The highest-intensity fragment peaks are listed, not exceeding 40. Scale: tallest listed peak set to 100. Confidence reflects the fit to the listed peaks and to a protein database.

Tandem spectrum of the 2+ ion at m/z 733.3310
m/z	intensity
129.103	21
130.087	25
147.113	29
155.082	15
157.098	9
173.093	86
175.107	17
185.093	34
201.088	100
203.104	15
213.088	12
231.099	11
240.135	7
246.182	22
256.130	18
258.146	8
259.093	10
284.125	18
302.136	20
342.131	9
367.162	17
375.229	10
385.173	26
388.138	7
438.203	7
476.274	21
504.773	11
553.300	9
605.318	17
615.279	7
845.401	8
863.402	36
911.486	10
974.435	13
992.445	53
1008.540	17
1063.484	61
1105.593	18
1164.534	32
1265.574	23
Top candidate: AETTAEEEETEVK
Certainty: firm
Monoisotopic mass: 1464.6468 Da; Mass error: +0.5 ppm; Share of listed intensity explained: 82%; Bond coverage: 10 of 12
Ions assigned: b2 at 201.088, a2 at 173.093, y9 at 1063.484, y8 at 992.445, y7 at 863.402, TT-H2O internal at 185.093, y10 at 1164.534, y1 at 147.113, b4-H2O at 385.173, y1-NH3 at 130.087, y11 at 1265.574, y2 at 246.182, y4 at 476.274, y1-H2O at 129.103, b3 at 302.136, b3-H2O at 284.125, y5 at 605.318, TT-CO internal at 175.107, TT internal at 203.104, y8-H2O at 974.435, ET-H2O internal at 213.088, ET internal at 231.099, EE internal at 259.093, y3 at 375.229, y7-H2O at 845.401, EEE internal at 388.138
Looks chimeric with: KETPPPAPAAVEEK/2 at m/z 732.39, with b2 at 258.146, b5 at 553.300, y9 at 911.486, y10 at 1008.540, y11 at 1105.593

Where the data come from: Digestion of the proteins employed trypsin. Fragmentation method: HCD.